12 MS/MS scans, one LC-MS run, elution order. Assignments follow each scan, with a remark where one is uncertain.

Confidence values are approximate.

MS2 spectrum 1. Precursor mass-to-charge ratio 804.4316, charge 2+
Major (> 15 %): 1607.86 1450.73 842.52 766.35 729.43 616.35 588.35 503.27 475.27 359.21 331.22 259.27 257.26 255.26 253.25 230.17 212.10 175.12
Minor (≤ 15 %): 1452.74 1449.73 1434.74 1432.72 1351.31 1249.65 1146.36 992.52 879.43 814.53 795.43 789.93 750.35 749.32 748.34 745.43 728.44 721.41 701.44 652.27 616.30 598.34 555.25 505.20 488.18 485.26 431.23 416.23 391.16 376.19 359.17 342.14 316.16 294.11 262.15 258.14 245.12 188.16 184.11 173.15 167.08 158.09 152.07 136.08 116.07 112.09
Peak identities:
* 112.09 = imm R-NH3
* 136.08 = imm Y
* 158.09 = y1-NH3
* 175.12 = y1
* 230.17 = intact tag
* 245.12 = y2-NH3
* 258.14 = int(GSL)
* 262.15 = y2
* 331.22 = a1
* 359.17 = y3-NH3
* 359.21 = b1
* 376.19 = y3
* 391.16 = int(P(ox)NY)
* 416.23 = b2
* 475.27 = a3
* 485.26 = b3-H2O
* 503.27 = b3
* 505.20 = int(P(ox)NYN)
* 588.35 = a4
* 598.34 = b4-H2O
* 616.35 = b4
* 701.44 = a5
* 729.43 = b5
* 748.34 = y6-H2O
* 749.32 = y6-NH3
* 766.35 = y6
* 795.43 = precursor-H2O^2
* 814.53 = a6
* 842.52 = b6
* 879.43 = y7
* 992.52 = y8
* 1249.65 = y11
* 1607.86 = precursor
Plausible peptides:
1) (tmt)-EGSLLLP(ox)NYNSR (40%)

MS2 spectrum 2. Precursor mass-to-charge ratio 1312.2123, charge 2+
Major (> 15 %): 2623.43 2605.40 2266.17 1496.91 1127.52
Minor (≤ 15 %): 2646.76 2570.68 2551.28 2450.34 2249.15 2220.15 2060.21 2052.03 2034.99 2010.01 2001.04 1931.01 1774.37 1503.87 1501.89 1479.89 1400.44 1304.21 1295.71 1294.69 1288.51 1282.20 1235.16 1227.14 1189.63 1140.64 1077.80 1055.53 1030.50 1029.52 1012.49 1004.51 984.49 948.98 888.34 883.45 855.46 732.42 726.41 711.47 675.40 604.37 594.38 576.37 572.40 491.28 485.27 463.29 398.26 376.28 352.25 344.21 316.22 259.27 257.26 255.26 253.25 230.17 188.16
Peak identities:
* 230.17 = intact tag
* 316.22 = a1
* 344.21 = b1
* 376.28 = y1
* 463.29 = a2
* 491.28 = b2
* 572.40 = y3
* 576.37 = a3
* 604.37 = b3
* 675.40 = b4
* 711.47 = y4-NH3
* 732.42 = b5
* 855.46 = a6
* 883.45 = b6
* 984.49 = a7
* 1012.49 = b7
* 1127.52 = b8
* 1479.89 = y11-NH3
* 1496.91 = y11
* 1931.01 = y15-H2O
* 2052.03 = b16
* 2623.43 = precursor
Plausible peptides:
1) (tmt)-NFLAGEEDNVISQVQRPVK(tmt) with a sodium ion in place of a proton (+21.982 Da) (unlocalised) (90%)

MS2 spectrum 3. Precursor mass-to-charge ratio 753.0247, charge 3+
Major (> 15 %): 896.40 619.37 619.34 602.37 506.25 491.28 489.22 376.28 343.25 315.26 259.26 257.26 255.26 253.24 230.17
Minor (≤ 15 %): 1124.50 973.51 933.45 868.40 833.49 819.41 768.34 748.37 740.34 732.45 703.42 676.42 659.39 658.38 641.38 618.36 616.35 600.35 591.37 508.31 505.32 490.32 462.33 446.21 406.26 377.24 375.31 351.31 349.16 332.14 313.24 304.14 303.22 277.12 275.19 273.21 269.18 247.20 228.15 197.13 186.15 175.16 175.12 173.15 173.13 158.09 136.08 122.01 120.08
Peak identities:
* 120.08 = imm F
* 158.09 = y1-NH3
* 175.12 = y1
* 230.17 = intact tag
* 377.24 = b1
* 489.22 = y4-NH3
* 491.28 = b2
* 506.25 = y4
* 619.34 = b3
* 740.34 = a4
* 748.37 = y6
* 768.34 = b4
* 819.41 = y7
* 868.40 = a5
* 896.40 = b5
* 933.45 = y8
* 1124.50 = b7
Plausible peptides:
1) [+229.1629]-FNQC[+45.9877]QLDSINALEPD[-18.0106]HR (40%)

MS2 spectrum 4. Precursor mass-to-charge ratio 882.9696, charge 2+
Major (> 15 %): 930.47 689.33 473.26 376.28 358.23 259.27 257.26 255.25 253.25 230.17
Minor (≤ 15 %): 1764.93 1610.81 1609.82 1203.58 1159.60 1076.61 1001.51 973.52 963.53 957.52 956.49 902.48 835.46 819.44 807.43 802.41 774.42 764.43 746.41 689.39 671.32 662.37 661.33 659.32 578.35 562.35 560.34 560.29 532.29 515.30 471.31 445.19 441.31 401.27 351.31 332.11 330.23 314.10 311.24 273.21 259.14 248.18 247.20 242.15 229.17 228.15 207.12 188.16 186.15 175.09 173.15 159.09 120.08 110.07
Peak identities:
* 159.09 = imm W
* 230.17 = intact tag
* 314.10 = int(DSE-H2O)
* 330.23 = a1
* 332.11 = int(DSE)
* 358.23 = b1
* 376.28 = y1
* 445.19 = int(DSEL)
* 473.26 = b2
* 532.29 = a3
* 560.29 = b3
* 562.35 = y2
* 661.33 = a4
* 671.32 = b4-H2O
* 689.33 = b4
* 746.41 = y3-H2O
* 764.43 = y3
* 774.42 = a5
* 802.41 = b5
* 835.46 = y4
* 902.48 = a6
* 930.47 = b6
* 963.53 = y5
* 973.52 = a7
* 1001.51 = b7
* 1076.61 = y6
* 1203.58 = b8
* 1764.93 = precursor
Plausible peptides:
1) (tmt)-QDSELQAW(ox)WK(tmt) (45%)
2) (tmt)-QDSELQAWW(ox)K(tmt) (30%)
Same sequence; the site is what is uncertain.

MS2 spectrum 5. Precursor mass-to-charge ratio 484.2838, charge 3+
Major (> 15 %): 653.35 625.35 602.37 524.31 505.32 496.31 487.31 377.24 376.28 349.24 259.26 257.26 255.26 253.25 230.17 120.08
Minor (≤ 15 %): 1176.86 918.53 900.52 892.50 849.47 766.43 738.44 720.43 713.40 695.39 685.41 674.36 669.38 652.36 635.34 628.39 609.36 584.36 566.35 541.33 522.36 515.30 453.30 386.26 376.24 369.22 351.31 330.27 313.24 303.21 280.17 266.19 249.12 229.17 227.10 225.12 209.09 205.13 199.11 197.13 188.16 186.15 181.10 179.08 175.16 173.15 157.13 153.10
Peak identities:
* 120.08 = imm F
* 153.10 = int(T(-h2o)P-CO)
* 181.10 = int(T(-h2o)P)
* 197.13 = int(LT(-h2o))
* 199.11 = int(PE-CO)
* 209.09 = int(PE-H2O)
* 227.10 = int(PE)
* 230.17 = intact tag
* 349.24 = a1
* 376.28 = y1
* 377.24 = b1
* 487.31 = y2-H2O
* 496.31 = a2
* 505.32 = y2
* 524.31 = b2
* 584.36 = y3-H2O
* 602.37 = y3
* 625.35 = a3
* 635.34 = b3-H2O
* 653.35 = b3
* 685.41 = y4
* 738.44 = a4
* 766.43 = b4
* 849.47 = b5
Plausible peptides:
1) (tmt)-FFELT(-h2o)PEK(tmt) (45%)
2) (tmt)-FFEIT(-h2o)PEK(tmt) (45%)
Leucine and isoleucine cannot be told apart here.

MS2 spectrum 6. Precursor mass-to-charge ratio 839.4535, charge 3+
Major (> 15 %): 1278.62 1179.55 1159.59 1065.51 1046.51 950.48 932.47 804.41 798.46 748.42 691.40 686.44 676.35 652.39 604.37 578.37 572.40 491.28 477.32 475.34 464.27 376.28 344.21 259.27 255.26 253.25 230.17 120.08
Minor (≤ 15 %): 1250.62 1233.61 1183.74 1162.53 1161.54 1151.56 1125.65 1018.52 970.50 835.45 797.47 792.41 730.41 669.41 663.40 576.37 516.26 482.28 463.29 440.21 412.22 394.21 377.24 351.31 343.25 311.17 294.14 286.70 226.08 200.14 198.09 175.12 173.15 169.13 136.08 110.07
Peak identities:
* 120.08 = imm F
* 198.09 = int(S(-h2o)Q)
* 230.17 = intact tag
* 286.70 = y3^2
* 311.17 = int(IS(-h2o)Q)
* 344.21 = b1
* 376.28 = y1
* 440.21 = int(S(-h2o)QIE)
* 463.29 = a2
* 475.34 = y2
* 491.28 = b2
* 572.40 = y3
* 576.37 = a3
* 604.37 = b3
* 663.40 = a4
* 686.44 = y4
* 691.40 = b4
* 730.41 = b5-H2O
* 748.42 = b5
* 797.47 = y5-H2O
* 798.46 = y5-NH3
* 835.45 = b6
* 932.47 = b7-H2O
* 950.48 = b7
* 1065.51 = b8
* 1125.65 = y8
* 1151.56 = a9
* 1161.54 = b9-H2O
* 1162.53 = b9-NH3
* 1179.55 = b9
* 1250.62 = a10
* 1278.62 = b10
Plausible peptides:
1) (tmt)-NFLSGSDDNVIS(-h2o)QIENPVK(tmt) (75%)
2) (tmt)-NFLSGSDDNVISQIE(-h2o)NPVK(tmt) (15%)
Same sequence; the site is what is uncertain.

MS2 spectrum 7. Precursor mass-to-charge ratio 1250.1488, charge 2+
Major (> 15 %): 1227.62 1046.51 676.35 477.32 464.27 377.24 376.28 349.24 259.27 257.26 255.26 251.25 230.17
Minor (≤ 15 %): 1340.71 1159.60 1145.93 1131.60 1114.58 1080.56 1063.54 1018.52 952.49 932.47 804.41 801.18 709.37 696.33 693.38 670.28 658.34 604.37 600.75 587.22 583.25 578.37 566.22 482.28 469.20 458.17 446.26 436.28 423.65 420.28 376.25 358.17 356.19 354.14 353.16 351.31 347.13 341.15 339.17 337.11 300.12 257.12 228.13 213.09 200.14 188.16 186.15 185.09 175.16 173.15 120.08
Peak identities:
* 120.08 = imm F
* 230.17 = intact tag
* 300.12 = int(SPD)
* 341.15 = int(PDQ)
* 349.24 = a1
* 356.19 = int(QNL)
* 376.28 = y1
* 377.24 = b1
* 436.28 = a2
* 446.26 = b2-H2O
* 464.27 = b2
* 469.20 = int(PDQQ)
* 477.32 = y2
* 578.37 = y3
* 583.25 = int(PDQQN)
* 658.34 = b4-H2O
* 676.35 = b4
* 696.33 = int(PDQQNL)
* 804.41 = b5
* 932.47 = b6
* 952.49 = y7
* 1018.52 = y16^2
* 1046.51 = b7
* 1063.54 = y8-NH3
* 1080.56 = y8
* 1131.60 = a8
* 1159.60 = b8
* 1227.62 = y9
* 1340.71 = y10
Plausible peptides:
1) (tmt)-FSPDQQNLIFQGD(-h2o)GYTTK(tmt) (85%)
Modifications: a TMT 6/10/11-plex tag on the N-terminus, dehydration on D13 and a TMT 6/10/11-plex tag on K18 | Monoisotopic mass: 2498.2847 Da

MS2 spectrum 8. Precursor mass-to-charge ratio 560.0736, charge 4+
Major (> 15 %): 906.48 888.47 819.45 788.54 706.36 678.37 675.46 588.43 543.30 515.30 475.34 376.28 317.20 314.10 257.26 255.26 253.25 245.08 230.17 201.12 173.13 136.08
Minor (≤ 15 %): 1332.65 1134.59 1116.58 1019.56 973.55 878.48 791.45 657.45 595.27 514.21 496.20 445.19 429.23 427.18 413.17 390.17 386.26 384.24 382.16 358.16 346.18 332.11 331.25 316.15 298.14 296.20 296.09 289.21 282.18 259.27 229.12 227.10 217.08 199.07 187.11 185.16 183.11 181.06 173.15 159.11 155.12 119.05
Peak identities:
* 136.08 = imm Y
* 159.11 = int(SV-CO)
* 173.13 = int(LS-CO)
* 183.11 = int(LS-H2O)
* 187.11 = int(SV)
* 199.07 = int(ES-H2O)
* 201.12 = int(LS)
* 217.08 = int(ES)
* 227.10 = int(PE)
* 229.12 = int(LN(deam))
* 230.17 = intact tag
* 245.08 = int(N(deam)E)
* 289.21 = a1
* 298.14 = int(SLN(deam)-H2O)
* 314.10 = int(N(deam)ES-H2O)
* 316.15 = int(SLN(deam))
* 317.20 = b1
* 332.11 = int(N(deam)ES)
* 358.16 = int(LN(deam)E)
* 376.28 = y1
* 386.26 = a2
* 390.17 = int(PEY)
* 429.23 = int(LSLN(deam))
* 445.19 = int(SLN(deam)E)
* 475.34 = y2
* 515.30 = a3
* 543.30 = b3
* 588.43 = y3
* 657.45 = y4-H2O
* 675.46 = y4
* 678.37 = a4
* 706.36 = b4
* 788.54 = y5
* 791.45 = a5
* 819.45 = b5
* 878.48 = a6
* 888.47 = b6-H2O
* 906.48 = b6
* 1019.56 = b7
* 1116.58 = b8-H2O
* 1134.59 = b8
* 1332.65 = b10-H2O
Plausible peptides:
1) (tmt)-SPEYLSLN(deam)ESVISLVK(tmt) (90%)
Modifications: a TMT 6/10/11-plex tag on the N-terminus, deamidation on N8 and a TMT 6/10/11-plex tag on K16 | Monoisotopic mass: 2236.2608 Da

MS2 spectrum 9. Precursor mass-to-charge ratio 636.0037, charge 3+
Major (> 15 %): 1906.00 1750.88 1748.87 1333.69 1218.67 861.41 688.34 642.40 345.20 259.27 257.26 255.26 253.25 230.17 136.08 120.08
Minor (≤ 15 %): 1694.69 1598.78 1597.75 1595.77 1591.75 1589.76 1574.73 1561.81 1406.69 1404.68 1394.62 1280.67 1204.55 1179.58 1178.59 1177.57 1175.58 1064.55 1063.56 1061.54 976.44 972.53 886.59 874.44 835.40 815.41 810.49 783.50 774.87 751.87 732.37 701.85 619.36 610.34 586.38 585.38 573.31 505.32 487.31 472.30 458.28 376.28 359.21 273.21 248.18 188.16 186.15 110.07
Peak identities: none made
Plausible peptides: none found

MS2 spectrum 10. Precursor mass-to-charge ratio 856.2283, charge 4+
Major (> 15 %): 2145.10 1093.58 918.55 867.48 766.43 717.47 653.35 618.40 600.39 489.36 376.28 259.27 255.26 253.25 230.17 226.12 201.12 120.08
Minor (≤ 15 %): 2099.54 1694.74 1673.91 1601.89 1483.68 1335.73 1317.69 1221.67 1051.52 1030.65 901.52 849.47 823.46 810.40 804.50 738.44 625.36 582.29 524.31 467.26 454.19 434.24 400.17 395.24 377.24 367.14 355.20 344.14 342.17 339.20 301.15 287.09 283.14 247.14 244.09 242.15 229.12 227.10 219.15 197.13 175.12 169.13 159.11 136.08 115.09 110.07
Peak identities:
* 120.08 = imm F
* 230.17 = intact tag
* 283.14 = int(VNS-H2O)
* 301.15 = int(VNS)
* 339.20 = int(PQL)
* 344.14 = int(DLD)
* 376.28 = y1
* 467.26 = int(PQLQ)
* 489.36 = y2
* 582.29 = int(PQLQD)
* 600.39 = y3-H2O
* 618.40 = y3
* 717.47 = y4
* 804.50 = y5
* 901.52 = y6-NH3
* 918.55 = y6
* 1221.67 = b8
* 1335.73 = b9
* 1673.91 = b12
* 2145.10 = b16
Plausible peptides:
1) FFEITPEK(tmt)NPQLQDLDIFVNSVEIK(tmt) (90%)
Modifications: a TMT 6/10/11-plex tag on K8 and a TMT 6/10/11-plex tag on K25 | Monoisotopic mass: 3420.8587 Da

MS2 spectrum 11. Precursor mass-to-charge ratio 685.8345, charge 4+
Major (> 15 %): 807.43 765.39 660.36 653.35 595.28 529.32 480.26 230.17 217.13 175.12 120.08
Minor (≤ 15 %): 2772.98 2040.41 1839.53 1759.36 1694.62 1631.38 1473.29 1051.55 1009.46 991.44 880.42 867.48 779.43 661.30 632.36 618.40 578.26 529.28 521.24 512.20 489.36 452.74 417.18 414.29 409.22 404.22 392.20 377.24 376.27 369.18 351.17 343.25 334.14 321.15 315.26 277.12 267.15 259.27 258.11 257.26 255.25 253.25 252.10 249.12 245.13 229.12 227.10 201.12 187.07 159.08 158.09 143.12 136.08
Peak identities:
* 120.08 = imm F
* 136.08 = imm Y
* 158.09 = y1-NH3
* 175.12 = y1
* 187.07 = int(AD)
* 201.12 = int(TV)
* 217.13 = int(FP-CO)
* 229.12 = int(ID)
* 230.17 = intact tag
* 245.13 = int(FP)
* 249.12 = int(FE-CO)
* 258.11 = int(DAA)
* 277.12 = int(FE)
* 315.26 = a1
* 321.15 = y2-NH3
* 334.14 = int(FEG)
* 343.25 = b1
* 392.20 = y3-NH3
* 409.22 = y3
* 414.29 = b2
* 480.26 = y4
* 521.24 = int(PFFE)
* 529.32 = b3
* 578.26 = y5-NH3
* 595.28 = y5
* 632.36 = a4
* 660.36 = b4
* 765.39 = y7
* 779.43 = a5
* 807.43 = b5
* 880.42 = y8
* 991.44 = y9-H2O
* 1009.46 = y9
* 1051.55 = b7
Plausible peptides:
1) (tmt)-IADMFPFFEGTVFEN(deam)GIDAAYR (40%)

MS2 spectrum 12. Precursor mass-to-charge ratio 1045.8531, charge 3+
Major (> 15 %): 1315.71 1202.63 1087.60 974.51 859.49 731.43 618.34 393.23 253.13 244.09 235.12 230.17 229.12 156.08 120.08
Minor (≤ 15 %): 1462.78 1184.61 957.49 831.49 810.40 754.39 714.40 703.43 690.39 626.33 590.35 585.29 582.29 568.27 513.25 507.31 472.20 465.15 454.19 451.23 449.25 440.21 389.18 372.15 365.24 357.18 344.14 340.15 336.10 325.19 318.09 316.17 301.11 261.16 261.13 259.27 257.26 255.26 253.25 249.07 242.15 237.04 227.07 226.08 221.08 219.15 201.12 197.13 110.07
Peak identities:
* 110.07 = imm H
* 120.08 = imm F
* 156.08 = y1
* 201.12 = int(DL-CO)
* 221.08 = int(C[+45.9877]V-CO)
* 229.12 = int(DL)
* 230.17 = intact tag
* 235.12 = y2-H2O
* 237.04 = int(SC[+45.9877])
* 242.15 = int(QL)
* 244.09 = int(QD)
* 249.07 = int(C[+45.9877]V)
* 253.13 = y2
* 261.13 = int(LM[+15.9949])
* 261.16 = int(LF)
* 301.11 = int(NEG)
* 318.09 = int(VSC[+45.9877]-H2O)
* 336.10 = int(VSC[+45.9877])
* 344.14 = int(DLD)
* 357.18 = int(LQD)
* 365.24 = a1
* 372.15 = int(NEGA)
* 389.18 = int(GALM[+15.9949])
* 393.23 = b1
* 449.25 = y4-CH4SO
* 465.15 = int(SC[+45.9877]VE)
* 472.20 = int(QDLD)
* 513.25 = y4
* 582.29 = int(PQLQD)
* 590.35 = a3
* 618.34 = b3
* 626.33 = y5
* 690.39 = y7-CH4SO
* 703.43 = a4
* 714.40 = b4-NH3
* 731.43 = b4
* 754.39 = y7
* 831.49 = a5
* 859.49 = b5
* 957.49 = b6-NH3
* 974.51 = b6
* 1087.60 = b7
* 1184.61 = b8-H2O
* 1202.63 = b8
* 1315.71 = b9
* 1462.78 = b10
Plausible peptides:
1) [+229.1629]-YPQLQDLDLFVSC[+45.9877]VEINEGALM[+15.9949]LPH (90%)

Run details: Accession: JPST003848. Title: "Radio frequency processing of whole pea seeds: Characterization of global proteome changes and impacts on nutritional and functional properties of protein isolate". The sample analysed here came from Lathyrus oleraceus subsp. oleraceus. Protein isolate from pea seeds, TMT labelling, fractionation into 8 fractions per plex, LC-MS/MS on Q Exactive. Proteolysis was carried out with trypsin. Acquired on Q Exactive.